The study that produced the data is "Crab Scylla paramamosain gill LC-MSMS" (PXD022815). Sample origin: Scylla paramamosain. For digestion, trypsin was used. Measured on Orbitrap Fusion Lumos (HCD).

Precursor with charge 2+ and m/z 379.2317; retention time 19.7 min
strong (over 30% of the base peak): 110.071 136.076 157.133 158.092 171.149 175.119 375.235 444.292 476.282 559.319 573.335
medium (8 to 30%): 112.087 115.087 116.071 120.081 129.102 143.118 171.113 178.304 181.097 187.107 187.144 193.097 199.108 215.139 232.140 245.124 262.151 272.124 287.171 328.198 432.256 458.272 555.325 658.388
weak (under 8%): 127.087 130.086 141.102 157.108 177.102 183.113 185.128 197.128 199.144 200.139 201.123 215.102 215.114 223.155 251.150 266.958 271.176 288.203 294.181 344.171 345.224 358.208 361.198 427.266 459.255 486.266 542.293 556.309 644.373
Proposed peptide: VVDVGLR
How sure: 0.99
Also possible: none
Mods: none
Elemental formula: C33H60N10O10
Intensity explained: 29%
Bonds covered: 6 of 6
Observed mass: 756.449 Da
Order not shown by the fragments: none
Annotated peaks: 112.09 -> Imm-R-NH3, 157.11 -> y1-H2O+, 158.09 -> y1-NH3+, 171.15 -> a2+, 175.12 -> y1+, 199.14 -> b2+, 271.18 -> y2-NH3+, 272.12 -> int DVG, 288.20 -> y2+, 328.20 -> y3-NH3+, 345.22 -> y3+, 427.27 -> y4-NH3+, 444.29 -> y4+, 542.29 -> y5-NH3+, 559.32 -> y5+, 658.39 -> y6+